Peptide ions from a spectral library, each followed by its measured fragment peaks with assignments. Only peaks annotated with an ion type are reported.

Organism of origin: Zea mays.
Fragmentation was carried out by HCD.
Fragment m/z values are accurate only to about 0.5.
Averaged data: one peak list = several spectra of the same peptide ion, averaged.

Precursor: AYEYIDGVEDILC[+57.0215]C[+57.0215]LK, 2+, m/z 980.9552
[
147.25 15 (y1)
207.13 89 (a2)
235.13 86 (b2)
364.17 75 (b3)
365.10 18 (b3 iso1)
420.40 40 (y3)
499.25 17 (a4)
527.28 29 (b4)
528.34 10 (b4 iso1)
580.40 64 (y4)
581.34 19 (y4 iso1)
612.43 13 (a5)
640.47 12 (b5)
693.45 54 (y5)
694.51 15 (y5 iso1)
806.58 40 (y6)
807.58 13 (y6 iso1)
812.59 11 (b7)
921.60 40 (y7)
922.56 11 (y7 iso1)
1050.61 66 (y8)
1051.57 15 (y8 iso1)
1149.62 18 (y9)
1206.64 70 (y10)
1207.63 29 (y10 iso1)
1321.73 100 (y11)
1322.70 46 (y11 iso1)
1434.81 47 (y12)
1435.83 13 (y12 iso1)
1597.84 19 (y13)
]
ID confidence: 99%